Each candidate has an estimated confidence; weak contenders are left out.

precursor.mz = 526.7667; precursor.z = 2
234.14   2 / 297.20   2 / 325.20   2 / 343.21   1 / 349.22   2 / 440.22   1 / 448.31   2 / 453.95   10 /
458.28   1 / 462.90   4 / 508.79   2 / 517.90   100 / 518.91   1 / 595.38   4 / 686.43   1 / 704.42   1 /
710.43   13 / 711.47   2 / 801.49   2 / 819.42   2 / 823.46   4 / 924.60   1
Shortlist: {"AGTIDFVDSK": 0.99}
Mods: none
Chemical formula: C46H73N11O17
Monoisotopic mass: 1051.5186 Da
Intensity explained: 96%
Backbone bonds with an ion: 7 of 9
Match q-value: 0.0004
Observed mass: 1051.519 Da
Order taken from the database: A1-G2, S9-K10
Fragment assignments: 234.14 = y2; 325.20 = b4-H2O; 343.21 = b4; 349.22 = y3; 440.22 = b5-H2O; 448.31 = y4; 453.95 = y8-H2O++; 458.28 = b5; 462.90 = y8++; 517.90 = prec-H2O++; 595.38 = y5; 686.43 = b7-H2O; 704.42 = b7; 710.43 = y6; 711.47 = y6 isotope; 801.49 = b8-H2O; 819.42 = b8; 823.46 = y7

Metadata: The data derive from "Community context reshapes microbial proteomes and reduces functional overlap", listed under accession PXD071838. The protease used was trypsin. Fragmentation technique: CID. Low-resolution MS/MS; allow 0.5 m/z on fragment masses.